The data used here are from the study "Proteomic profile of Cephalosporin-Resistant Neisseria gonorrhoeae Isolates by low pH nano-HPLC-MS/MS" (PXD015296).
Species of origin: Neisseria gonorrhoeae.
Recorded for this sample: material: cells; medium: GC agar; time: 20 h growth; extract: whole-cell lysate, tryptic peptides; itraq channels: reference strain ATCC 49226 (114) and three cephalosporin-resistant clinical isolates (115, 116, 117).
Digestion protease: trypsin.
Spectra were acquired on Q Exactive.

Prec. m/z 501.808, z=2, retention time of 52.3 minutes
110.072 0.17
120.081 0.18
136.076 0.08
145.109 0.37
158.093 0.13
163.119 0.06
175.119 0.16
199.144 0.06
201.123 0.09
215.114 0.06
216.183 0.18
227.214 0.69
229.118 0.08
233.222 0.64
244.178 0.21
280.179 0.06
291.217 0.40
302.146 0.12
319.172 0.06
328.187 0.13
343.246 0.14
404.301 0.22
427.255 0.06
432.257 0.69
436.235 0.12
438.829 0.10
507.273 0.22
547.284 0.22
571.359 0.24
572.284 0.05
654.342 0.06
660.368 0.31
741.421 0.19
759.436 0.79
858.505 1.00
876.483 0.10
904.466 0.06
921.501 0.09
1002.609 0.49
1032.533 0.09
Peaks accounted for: 145.109: tag ion | 158.093: y1-NH3+ | 175.119: y1+ | 215.114: y2-NH3+ | 216.183: a1+ | 244.178: b1+ | 302.146: y3-NH3+ | 319.172: y3+ | 328.187: VID internal | 343.246: b2+ | 432.257: y4+ | 547.284: y5+ | 571.359: b4+ | 660.368: y6+ | 741.421: y7-H2O+ | 759.436: y7+ | 1002.609: precursor+
Putative peptide: (+144.10)-VVIDLSGR, probability 99%
Mods: an iTRAQ 4-plex tag on the N-terminus | Calculated mass: 1001.5991 Da | Matched intensity: 49% | Bond coverage: 6 of 7 | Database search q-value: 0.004 | Protein match: Imidazoleglycerol-phosphate dehydratase (hisB, Q5F7D6) | Observed mass: 1001.601 Da